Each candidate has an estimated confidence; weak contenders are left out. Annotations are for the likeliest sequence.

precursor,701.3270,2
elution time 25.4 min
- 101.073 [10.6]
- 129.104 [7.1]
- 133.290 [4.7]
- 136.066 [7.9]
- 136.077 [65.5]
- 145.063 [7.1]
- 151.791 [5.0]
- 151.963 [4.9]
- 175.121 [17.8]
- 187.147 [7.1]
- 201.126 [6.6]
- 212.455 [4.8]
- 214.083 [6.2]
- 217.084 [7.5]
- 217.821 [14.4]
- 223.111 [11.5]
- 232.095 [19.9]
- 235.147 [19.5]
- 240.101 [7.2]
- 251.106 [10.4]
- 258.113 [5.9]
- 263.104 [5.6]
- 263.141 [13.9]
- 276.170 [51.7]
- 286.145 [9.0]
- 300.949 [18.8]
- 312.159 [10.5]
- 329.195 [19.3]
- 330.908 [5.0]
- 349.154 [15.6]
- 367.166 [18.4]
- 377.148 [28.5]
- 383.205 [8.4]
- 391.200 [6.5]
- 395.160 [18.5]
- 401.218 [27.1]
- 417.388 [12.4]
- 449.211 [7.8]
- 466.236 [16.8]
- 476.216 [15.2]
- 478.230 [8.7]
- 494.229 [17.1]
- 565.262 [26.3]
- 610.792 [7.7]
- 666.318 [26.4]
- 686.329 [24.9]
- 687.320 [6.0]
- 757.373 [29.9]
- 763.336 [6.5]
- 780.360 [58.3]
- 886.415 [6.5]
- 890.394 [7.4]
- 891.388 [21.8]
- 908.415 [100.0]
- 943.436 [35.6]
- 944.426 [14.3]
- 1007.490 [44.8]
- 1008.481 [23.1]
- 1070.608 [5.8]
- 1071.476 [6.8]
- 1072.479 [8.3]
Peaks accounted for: 175.121: y1+ +R, 276.170: y2+ +T, 391.200: y3+ +D, 478.230: y4+ +S, 565.262: y5+ +S, 666.318: y6+ +T, 780.360: y7+ +N, 908.415: y8+ +Q, 1007.490: y9+ +V, 145.063: b2+ +SG, 232.095: b3+ +S, 395.160: b4+ +Y, 494.229: b5+ +V, 763.336: y7-NH3+, 890.394: y8-H2O+, 891.388: y8-NH3+, 214.083: b3-H2O+, 377.148: b4-H2O+, 476.216: b5-H2O+, 367.166: a4+, 466.236: a5+, 217.084: DT internal, 223.111: SY-CO internal, 235.147: YV-CO internal, 251.106: SY internal, 263.141: YV internal, 101.073: Q immonium, 136.077: Y immonium
Top hit: SGSYVQNTSSDTR
Assignment confidence: 99%
Modified residues: none; Chemical formula: C55H88N18O25; Theoretical neutral mass: 1400.6168 Da; Mass error: +16.1 ppm; Explained intensity: 63%; Bond coverage: 11 of 12; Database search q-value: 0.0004

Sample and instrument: Sample conditions: material: bacterial cells; medium: meat simulation medium; time: exponential growth phase. Proteins were subjected to digestion with trypsin. Tandem mass spectra were obtained on Q Exactive HF-X by means of HCD fragmentation.